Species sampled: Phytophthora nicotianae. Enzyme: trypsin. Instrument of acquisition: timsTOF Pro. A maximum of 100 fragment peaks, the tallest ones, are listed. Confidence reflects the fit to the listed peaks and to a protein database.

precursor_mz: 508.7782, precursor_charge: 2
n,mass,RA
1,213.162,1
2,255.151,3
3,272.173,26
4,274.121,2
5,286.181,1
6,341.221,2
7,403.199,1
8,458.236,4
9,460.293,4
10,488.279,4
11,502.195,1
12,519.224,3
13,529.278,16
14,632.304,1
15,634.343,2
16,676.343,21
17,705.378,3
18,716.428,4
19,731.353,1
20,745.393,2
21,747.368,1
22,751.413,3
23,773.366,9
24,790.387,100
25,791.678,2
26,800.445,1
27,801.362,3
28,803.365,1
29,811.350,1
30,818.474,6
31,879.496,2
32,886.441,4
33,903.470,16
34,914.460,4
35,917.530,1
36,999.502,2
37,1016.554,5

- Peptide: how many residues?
  It contains 9 residues.

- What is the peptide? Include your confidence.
  IINFAADPR 0.99

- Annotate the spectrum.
  272.173 (y2); 341.221 (b3); 458.236 (y4); 460.293 (a4); 488.279 (b4); 529.278 (y5); 676.343 (y6); 745.393 (b7); 773.366 (y7-NH3); 790.387 (y7); 886.441 (y8-NH3); 903.470 (y8); 1016.554 (prec)

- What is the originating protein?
  Uncharacterized protein (AM587_10005698, A0A0W8DVI2), residues 156 to 164; number of other genes with the same peptide: 3.

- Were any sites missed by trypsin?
  Missed sites: 0.

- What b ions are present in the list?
  b3, b4 and b7.